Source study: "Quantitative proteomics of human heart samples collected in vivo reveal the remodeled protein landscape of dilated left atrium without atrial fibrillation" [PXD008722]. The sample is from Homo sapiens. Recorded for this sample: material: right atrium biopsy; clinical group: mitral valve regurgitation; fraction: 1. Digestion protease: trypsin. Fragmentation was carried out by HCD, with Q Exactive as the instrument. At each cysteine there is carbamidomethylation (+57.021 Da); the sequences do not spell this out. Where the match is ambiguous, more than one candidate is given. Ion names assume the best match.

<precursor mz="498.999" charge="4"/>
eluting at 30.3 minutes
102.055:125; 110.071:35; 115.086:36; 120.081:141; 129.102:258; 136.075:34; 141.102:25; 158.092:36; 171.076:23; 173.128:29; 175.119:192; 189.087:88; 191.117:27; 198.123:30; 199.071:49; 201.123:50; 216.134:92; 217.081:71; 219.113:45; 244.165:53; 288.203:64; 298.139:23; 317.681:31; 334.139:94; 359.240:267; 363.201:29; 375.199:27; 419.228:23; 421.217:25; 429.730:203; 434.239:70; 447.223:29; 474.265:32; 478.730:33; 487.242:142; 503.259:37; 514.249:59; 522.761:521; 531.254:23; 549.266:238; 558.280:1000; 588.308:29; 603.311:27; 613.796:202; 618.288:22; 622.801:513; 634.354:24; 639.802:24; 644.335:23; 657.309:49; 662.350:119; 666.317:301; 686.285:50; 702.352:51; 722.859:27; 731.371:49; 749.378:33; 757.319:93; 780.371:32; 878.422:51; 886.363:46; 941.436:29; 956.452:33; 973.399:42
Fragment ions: immonium E at 102.055, immonium F at 120.081, y1-NH3 at 158.092, LS-CO internal at 173.128, y1 at 175.119, SE-CO internal at 189.087, FA-CO internal at 191.117, b2-H2O at 198.123, SE-H2O internal at 199.071, LS internal at 201.123, b2 at 216.134, SE internal at 217.081, FA internal at 219.113, y2 at 288.203, FAD internal at 334.139, y3 at 359.240, b3 at 363.201, b7++ at 375.199, y7-NH3++ at 421.217, y7++ at 429.730, b4 at 434.239, FADL internal at 447.223, y4 at 474.265, y8-NH3++ at 478.730, y8++ at 487.242, y9-NH3++ at 514.249, y9++ at 522.761, b5-H2O at 531.254, b5 at 549.266, y10++ at 558.280, y5 at 588.308, y11-H2O++ at 613.796, y11++ at 622.801, a6 at 634.354, b6-H2O at 644.335, y12-H2O++ at 657.309, b6 at 662.350, y12++ at 666.317, y6 at 702.352, y13++ at 722.859, b7-H2O at 731.371, b7 at 749.378, y14++ at 780.371, b8 at 878.422, y8-NH3 at 956.452
Putative peptide: SKFADLSEAAN[+0.9840]RNNDALR
Estimated confidence: 95%
Calculated mass: 1991.9661 Da
Bond coverage: 16 of 17
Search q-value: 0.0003
Protein match: Vimentin (VIM, P08670)